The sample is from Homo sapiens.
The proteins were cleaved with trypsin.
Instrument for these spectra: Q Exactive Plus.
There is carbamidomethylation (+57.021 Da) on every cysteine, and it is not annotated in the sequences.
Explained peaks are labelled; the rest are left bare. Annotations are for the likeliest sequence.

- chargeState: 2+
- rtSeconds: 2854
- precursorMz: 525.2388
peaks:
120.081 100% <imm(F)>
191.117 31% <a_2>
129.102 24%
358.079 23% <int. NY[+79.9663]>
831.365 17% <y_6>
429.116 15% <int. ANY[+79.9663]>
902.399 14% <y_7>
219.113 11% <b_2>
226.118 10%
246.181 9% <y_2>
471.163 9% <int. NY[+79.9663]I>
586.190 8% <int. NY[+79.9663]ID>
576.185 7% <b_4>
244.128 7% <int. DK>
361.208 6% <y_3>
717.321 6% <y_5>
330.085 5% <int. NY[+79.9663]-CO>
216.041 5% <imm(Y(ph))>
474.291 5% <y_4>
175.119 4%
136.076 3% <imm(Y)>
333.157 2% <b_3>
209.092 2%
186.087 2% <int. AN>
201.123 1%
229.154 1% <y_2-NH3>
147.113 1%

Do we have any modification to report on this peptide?
Yes. Mods: phosphorylation on Y4.

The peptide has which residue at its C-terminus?
Valine, i.e. V.

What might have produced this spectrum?
- FANY[+79.9663]IDKV | confident, 99%

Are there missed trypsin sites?
1, C-terminal to K7.